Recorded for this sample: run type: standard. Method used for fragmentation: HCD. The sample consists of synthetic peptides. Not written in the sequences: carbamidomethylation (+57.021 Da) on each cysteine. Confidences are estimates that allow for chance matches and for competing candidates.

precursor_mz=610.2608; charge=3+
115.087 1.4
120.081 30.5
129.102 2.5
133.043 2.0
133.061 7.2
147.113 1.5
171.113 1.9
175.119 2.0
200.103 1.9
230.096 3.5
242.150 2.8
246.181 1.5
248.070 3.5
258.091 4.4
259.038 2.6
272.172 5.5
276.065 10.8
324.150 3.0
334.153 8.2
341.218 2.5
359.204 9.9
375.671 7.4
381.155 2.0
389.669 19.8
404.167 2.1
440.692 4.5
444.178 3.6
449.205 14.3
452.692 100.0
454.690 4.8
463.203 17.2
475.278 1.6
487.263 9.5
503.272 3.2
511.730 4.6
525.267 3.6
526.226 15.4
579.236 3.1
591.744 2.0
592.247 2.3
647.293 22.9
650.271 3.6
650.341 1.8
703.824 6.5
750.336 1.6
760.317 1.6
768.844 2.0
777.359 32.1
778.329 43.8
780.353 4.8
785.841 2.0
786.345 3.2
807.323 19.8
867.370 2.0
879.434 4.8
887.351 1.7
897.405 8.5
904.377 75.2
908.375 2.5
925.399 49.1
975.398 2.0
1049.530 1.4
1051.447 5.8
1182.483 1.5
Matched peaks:
- 452.692: y7(2+)
- 904.377: y7
- 925.399: b7
- 778.329: b6
- 777.359: y12(2+)
- 120.081: imm F
- 647.293: y5
- 807.323: y6
- 389.669: b6(2+)
- 463.203: b7(2+)
- 526.226: y8(2+)
- 276.065: b2
- 359.204: y3
- 487.263: y4
- 897.405: a7
- 703.824: y11(2+)
- 1051.447: y8
- 272.172: y2
- 454.690: b7-NH3(2+)
- 511.730: b8(2+)
- 258.091: PC internal
- 650.271: b5
- 444.178: y7-NH3(2+)
- 230.096: PC-CO internal
- 248.070: a2
- 503.272: FRAQ internal
- 579.236: b4
- 324.150: y5(2+)
- 908.375: b7-NH3
- 592.247: b9(2+) 13C
- 404.167: y6(2+)
- 591.744: b9(2+)
- 768.844: y12-NH3(2+)
- 381.155: b6-NH3(2+)
- 133.043: imm C(cam)
- 175.119: y1
- 200.103: AQ internal
- 887.351: y7-NH3
- 760.317: b6-H2O
- 750.336: a6
- 1182.483: b9
Likeliest peptide: DCFRAQFPCCQSPR
Estimated probability: 0.99
Elemental formula: C75H113N25O23S3; Calculated mass: 1827.7603 Da; Precursor mass error: +0.1 ppm; Share of listed intensity explained: 86%; Bond coverage: 12 of 13; Neutral mass: 1827.761 Da